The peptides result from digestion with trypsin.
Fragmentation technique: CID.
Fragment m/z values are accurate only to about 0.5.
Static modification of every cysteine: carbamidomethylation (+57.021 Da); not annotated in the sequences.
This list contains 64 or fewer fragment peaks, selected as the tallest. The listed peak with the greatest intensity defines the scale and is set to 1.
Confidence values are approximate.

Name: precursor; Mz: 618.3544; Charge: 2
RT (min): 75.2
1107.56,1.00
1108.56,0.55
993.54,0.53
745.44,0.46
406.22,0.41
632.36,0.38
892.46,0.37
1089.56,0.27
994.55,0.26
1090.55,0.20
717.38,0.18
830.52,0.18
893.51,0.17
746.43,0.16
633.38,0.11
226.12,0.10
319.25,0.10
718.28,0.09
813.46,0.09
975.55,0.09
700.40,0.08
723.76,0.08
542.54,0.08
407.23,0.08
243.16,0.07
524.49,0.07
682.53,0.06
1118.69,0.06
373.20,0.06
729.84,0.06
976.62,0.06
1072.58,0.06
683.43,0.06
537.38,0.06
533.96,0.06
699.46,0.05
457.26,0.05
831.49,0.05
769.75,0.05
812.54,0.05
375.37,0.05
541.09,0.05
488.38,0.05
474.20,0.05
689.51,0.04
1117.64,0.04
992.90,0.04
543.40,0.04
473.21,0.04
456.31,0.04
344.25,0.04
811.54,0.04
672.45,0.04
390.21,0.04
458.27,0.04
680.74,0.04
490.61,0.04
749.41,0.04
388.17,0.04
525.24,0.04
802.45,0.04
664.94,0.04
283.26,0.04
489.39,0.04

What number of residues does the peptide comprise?
Peptide length = 11 residues.

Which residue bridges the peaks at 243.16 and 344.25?
The spacing comes out at 101.09. That corresponds to threonine (T), residue mass 101.05.

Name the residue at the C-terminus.
K (lysine).

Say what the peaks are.
y3 +GDK	319.25
y4 +S	406.22
y6 +II	632.36
y7 +L	745.44
y7++	373.20
y8 +F	892.46
y9 +T	993.54
y10 +N	1107.56
b2 +KN	243.16
b3 +T	344.25
b6 +FLI	717.38
b7 +I	830.52
b10 +SGD	1089.56
y4-H2O	388.17
y9-H2O	975.55
b2-NH3	226.12
b4-H2O	473.21
b4-NH3	474.20
b6-H2O	699.46
b6-NH3	700.40
b7-H2O	812.54
b7-NH3	813.46
b10-NH3	1072.58
y4 isotope	407.23
y6 isotope	633.38
b6 isotope	718.28
y7 isotope	746.43
b7 isotope	831.49
y8 isotope	893.51
y9 isotope	994.55
y10 isotope	1108.56

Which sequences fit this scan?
{"KNTFLIISGDK": "99%"}

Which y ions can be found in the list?
y3, y4, y6, y7, y8, y9 and y10.

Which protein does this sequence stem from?
Transcriptional regulator (B9G79_02165, A0A1Z3N4Q6, Bdellovibrio bacteriovorus), residues 8 to 18.